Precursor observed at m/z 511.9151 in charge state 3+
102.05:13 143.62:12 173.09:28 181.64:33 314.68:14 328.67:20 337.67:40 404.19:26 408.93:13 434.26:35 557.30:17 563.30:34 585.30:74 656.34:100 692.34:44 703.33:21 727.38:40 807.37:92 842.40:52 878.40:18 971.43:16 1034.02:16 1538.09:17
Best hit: LREGEAADEEMRK 50%; else IREGEAADEEMRK 50%
Fragment matches (first sequence): 434.26 is y3 +MRK | 563.30 is y4 +E | 692.34 is y5 +E | 807.37 is y6 +D | 404.19 is y6(2+) | 878.40 is y7 +A | 585.30 is b5 | 656.34 is b6 +A | 328.67 is b6(2+) | 727.38 is b7 +A | 842.40 is b8 +D | 971.43 is b9 +E | 337.67 is y5-H2O(2+) | 102.05 is Imm-E

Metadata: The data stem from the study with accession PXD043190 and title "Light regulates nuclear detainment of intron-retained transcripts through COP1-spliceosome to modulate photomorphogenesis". Origin (species): Arabidopsis thaliana. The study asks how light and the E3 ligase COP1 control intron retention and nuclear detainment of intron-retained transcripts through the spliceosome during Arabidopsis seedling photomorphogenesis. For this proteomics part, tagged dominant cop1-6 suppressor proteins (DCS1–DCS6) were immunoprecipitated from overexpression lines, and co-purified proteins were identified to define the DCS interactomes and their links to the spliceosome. Proteins were cut into peptides with trypsin. Run on Orbitrap Fusion, fragmented with HCD.